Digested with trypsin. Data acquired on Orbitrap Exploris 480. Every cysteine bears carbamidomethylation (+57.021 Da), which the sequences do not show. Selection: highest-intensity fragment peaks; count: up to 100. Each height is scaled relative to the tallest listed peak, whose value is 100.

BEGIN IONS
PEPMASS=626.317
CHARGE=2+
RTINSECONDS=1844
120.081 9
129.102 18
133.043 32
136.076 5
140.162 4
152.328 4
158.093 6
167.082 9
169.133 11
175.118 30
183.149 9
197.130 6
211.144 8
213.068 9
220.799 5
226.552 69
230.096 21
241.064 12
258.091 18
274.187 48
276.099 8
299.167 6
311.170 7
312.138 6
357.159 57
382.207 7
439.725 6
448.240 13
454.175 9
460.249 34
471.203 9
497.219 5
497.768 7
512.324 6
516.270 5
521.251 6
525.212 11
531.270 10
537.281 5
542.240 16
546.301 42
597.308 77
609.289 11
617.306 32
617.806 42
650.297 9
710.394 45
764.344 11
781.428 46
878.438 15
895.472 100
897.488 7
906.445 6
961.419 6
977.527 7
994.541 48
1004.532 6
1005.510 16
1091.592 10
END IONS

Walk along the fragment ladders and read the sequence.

The 2+ precursor at m/z 626.317 corresponds to a neutral mass of 1250.619 Da.

Take water plus a proton (19.018) as the start and read the y series from the C-terminus:
y1 175.118: +156.100 = R
y2 274.187: +99.069 = V
y ion 460.249: +186.062 = a gap that fits W, or A + D, or E + G (order open)
y ion 597.308: +137.059 = H
y ion 710.394: +113.086 = L/I
y ion 781.428: +71.034 = A
y ion 895.472: +114.044 = N
y ion 994.541: +99.069 = V
y ion 1091.592: +97.051 = P
Last y ion to whole peptide (MH+): 160.03 = C(+57.02)

b ions, from the N-terminus, starting at a proton (1.007):
b2 258.091: +257.084 = a gap that fits C(+57.02) + P, or E + Q (order open)
b3 357.159: +99.068 = V
b4 471.203: +114.044 = N
b5 542.240: +71.037 = A

What the steps support is CPVNALH[186.062]VR; they leave the rest open. I and L are not distinguished.

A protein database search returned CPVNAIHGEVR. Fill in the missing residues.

GE accounts for the 186.062 gap (calc. 186.064).
The whole peptide comes to 1250.619 Da, against 1250.619 measured.

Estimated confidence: confident
Peak assignments: 175.118 (y1), 274.187 (y2), 460.249 (y4), 597.308 (y5), 710.394 (y6), 781.428 (y7), 895.472 (y8), 448.240 (y8^2), 994.541 (y9), 1091.592 (y10), 546.301 (y10^2), 258.091 (b2), 357.159 (b3), 471.203 (b4), 542.240 (b5), 158.093 (y1-NH3), 878.438 (y8-NH3), 439.725 (y8-NH3^2), 454.175 (b4-NH3), 525.212 (b5-NH3), 961.419 (b9-NH3), 133.043 (a1), 230.096 (a2), 617.306 (precursor-H2O^2), 617.806 (precursor-NH3^2), 169.133 (int(PV-CO)), 197.130 (int(PV)), 311.170 (int(PVN)), 382.207 (int(PVNA))